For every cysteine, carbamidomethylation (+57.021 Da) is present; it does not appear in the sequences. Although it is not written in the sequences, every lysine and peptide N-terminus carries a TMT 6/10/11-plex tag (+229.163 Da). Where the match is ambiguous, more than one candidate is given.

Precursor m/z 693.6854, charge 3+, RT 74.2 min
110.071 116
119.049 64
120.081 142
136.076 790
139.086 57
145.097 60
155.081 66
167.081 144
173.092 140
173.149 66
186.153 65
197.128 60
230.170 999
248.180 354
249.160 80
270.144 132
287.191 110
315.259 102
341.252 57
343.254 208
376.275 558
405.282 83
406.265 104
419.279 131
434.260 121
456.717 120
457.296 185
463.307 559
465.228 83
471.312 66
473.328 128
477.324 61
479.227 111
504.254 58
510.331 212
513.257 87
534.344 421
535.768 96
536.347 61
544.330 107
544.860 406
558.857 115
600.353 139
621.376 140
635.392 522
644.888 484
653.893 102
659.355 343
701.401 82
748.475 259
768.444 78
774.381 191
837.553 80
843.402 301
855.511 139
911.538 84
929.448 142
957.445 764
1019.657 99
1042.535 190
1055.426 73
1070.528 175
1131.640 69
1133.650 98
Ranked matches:
* INSDDS[+79.9663]NLYLTASK (confidence 0.99)
Matched intensity: 56%; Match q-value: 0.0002; Protein's organism: Homo sapiens
Fragment matches:
136.076,Imm-Y
145.097,internal TA-CO
155.081,internal TA-H2O
173.092,internal TA
230.170,cleaved tag
315.259,a1
343.254,b1
376.275,y1
457.296,b2
463.307,y2
534.344,y3
544.330,b3
635.392,y4
659.355,b4
748.475,y5
774.381,b5
843.402,b6-H3PO4
911.538,y6
957.445,b7-H3PO4
1055.426,b7
1070.528,b8-H3PO4

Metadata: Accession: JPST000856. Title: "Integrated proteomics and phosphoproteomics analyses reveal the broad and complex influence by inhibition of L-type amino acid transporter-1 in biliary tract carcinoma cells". Sample: Homo sapiens. Experimental condition: strain: HuCCT1; material: biliary tract cancer cells; extract: IMAC phosphopeptide enrichment. Digested with trypsin. For these measurements the instrument was Q Exactive.